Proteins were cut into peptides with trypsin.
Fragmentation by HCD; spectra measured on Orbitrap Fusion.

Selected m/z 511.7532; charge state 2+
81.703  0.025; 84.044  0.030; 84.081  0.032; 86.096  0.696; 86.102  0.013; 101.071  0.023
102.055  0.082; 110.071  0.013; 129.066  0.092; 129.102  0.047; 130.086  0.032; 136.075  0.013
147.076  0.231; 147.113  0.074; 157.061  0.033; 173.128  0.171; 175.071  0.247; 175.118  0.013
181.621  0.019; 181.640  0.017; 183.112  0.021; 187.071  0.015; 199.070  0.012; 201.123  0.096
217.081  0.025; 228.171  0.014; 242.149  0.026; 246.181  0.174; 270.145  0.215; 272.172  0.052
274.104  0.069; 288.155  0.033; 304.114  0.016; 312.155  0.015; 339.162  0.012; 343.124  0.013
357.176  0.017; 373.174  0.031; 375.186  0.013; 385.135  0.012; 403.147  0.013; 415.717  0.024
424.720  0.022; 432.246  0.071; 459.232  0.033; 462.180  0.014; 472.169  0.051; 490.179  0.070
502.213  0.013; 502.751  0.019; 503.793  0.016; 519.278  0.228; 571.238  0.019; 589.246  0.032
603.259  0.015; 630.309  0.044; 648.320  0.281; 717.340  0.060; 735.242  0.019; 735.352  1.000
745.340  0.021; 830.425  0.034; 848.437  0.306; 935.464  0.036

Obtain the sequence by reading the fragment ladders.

A neutral mass of 1021.492 Da follows from the precursor at m/z 511.7532 with charge 2+.

For the y series, read from the C-terminus and start from water plus a proton (19.018):
y1 147.113: +128.095 = K
y2 246.181: +99.068 = V
y? 432.246: +186.065 = a gap that could be W, or A + D, or E + G
y? 519.278: +87.032 = S
y? 648.320: +129.042 = E
y? 735.352: +87.032 = S
y? 848.437: +113.085 = L/I
y? 935.464: +87.027 = S
Step from the final y ion to the whole peptide (MH+): 87.04 = S

b ions: N-terminus first, starting mass one proton (1.007):
b2 175.071: +174.064 = a gap that could be A + C, or S + S
b3 288.155: +113.084 = L/I
b4 375.186: +87.031 = S

These steps get as far as SSLSES[gap 186.065]VK, leaving the gaps open. Mass does not tell L from I, so L stands for either.

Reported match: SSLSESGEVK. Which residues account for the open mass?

The gap of 186.065 is GE, calculated 186.064.
Its calculated mass is 1021.493 Da, and the precursor gives 1021.492.

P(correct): 0.99
Assignments: y1+ +K 147.113, y2+ +V 246.181, y4+ +GE 432.246, y5+ +S 519.278, y6+ +E 648.320, y7+ +S 735.352, y8+ +L 848.437, y8++ 424.720, y9+ +S 935.464, b2+ +SS 175.071, b3+ +L 288.155, b4+ +S 375.186, y1-H2O+ 129.102, y1-NH3+ 130.086, y2-H2O+ 228.171, y6-H2O+ 630.309, y7-H2O+ 717.340, y8-H2O+ 830.425, y8-H2O++ 415.717, y9-H2O++ 459.232, b2-H2O+ 157.061, b3-H2O+ 270.145, b4-H2O+ 357.176, a2+ 147.076, precursor-H2O++ 502.751, int(SL-CO) 173.128, int(SL-H2O) 183.112, int(GE) 187.071, int(SE-H2O) 199.070, int(SL) 201.123, int(SE) 217.081, int(ESG) 274.104, int(SES) 304.114, int(SGEV) 373.174, int(ESGE) 403.147, imm(E-H2O) 84.044, imm(K-NH3) 84.081, imm(L/I) 86.096, imm(E) 102.055